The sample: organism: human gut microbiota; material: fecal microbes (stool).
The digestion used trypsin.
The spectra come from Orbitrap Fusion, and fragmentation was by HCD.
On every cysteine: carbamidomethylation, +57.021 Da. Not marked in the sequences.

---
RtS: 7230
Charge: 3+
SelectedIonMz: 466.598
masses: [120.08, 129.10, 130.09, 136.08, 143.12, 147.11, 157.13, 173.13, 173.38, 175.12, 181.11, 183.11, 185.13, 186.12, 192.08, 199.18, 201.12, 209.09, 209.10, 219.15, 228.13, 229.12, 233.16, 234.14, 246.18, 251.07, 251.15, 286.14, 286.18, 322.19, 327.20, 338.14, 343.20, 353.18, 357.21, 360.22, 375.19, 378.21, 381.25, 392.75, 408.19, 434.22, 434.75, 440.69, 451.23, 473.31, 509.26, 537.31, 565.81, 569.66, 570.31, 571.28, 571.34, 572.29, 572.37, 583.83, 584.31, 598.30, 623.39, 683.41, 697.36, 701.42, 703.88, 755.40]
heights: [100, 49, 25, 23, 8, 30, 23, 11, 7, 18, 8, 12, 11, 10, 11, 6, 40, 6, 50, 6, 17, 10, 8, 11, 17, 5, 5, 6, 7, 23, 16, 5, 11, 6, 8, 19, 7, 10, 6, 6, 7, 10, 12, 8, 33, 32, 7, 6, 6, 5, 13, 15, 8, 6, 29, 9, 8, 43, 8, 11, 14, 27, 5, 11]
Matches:
#1 AHLEFVEVLNVK - very high, 99%
Molecular formula: C65H104N16O18; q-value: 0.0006; Stretches of unproven order: A1-H2
Fragment annotation: F immonium 120.08, y_1-H2O 129.10, y_1-NH3 130.09, y_1 147.11, a_2 181.11, int VE-CO 201.12, b_2 209.10, int LN 228.13, int VE 229.12, y_2 246.18, int HL 251.15, b_3 322.19, int VLN 327.20, y_3-NH3 343.20, y_3 360.22, b_4 451.23, y_4 473.31, a_5 570.31, y_5 572.37, b_5 598.30, y_6-H2O 683.41, b_6 697.36, y_6 701.42